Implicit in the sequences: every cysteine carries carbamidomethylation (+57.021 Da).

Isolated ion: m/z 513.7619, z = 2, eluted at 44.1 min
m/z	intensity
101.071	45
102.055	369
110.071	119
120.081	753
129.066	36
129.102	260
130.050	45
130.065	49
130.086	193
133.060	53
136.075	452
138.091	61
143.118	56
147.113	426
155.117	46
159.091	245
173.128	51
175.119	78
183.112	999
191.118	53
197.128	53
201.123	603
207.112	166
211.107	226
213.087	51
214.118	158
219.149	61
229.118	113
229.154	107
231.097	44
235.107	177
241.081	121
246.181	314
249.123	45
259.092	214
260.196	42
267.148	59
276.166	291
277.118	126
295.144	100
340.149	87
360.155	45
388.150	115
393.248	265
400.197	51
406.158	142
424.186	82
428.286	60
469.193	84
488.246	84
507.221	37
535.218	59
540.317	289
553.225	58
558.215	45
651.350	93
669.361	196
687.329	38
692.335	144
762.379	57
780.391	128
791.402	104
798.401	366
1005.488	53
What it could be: {"EVEEFFVK": 0.99}
Formula: C49H71N9O15
Monoisotopic mass: 1025.5070 Da
Error: +2.2 ppm
Share of listed intensity explained: 59%
Protein match: Aminopeptidase (LOC116307796, A0A6P8J852)
Order not shown by the fragments: E1-V2
Explained peaks: 147.113 (y1), 246.181 (y2), 393.248 (y3), 540.317 (y4), 669.361 (y5), 798.401 (y6), 229.118 (b2), 129.102 (y1-H2O), 130.086 (y1-NH3), 229.154 (y2-NH3), 651.350 (y5-H2O), 780.391 (y6-H2O), 211.107 (b2-H2O), 340.149 (b3-H2O), 469.193 (b4-H2O), 102.055 (a1), 201.123 (a2), 231.097 (internal EE-CO), 241.081 (internal EE-H2O), 249.123 (internal EF-CO), 259.092 (internal EE), 267.148 (internal FF-CO), 277.118 (internal EF), 295.144 (internal FF), 388.150 (internal EEF-H2O), 406.158 (internal EEF), 424.186 (internal EFF), 553.225 (internal EEFF), 120.081 (imm(F))

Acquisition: The sample was sourced from Actinia fragacea. Sample conditions: extract: SDT buffer protein extract, trypsin digest. Protein digestion was performed with trypsin. Which instrument? Q Exactive HF.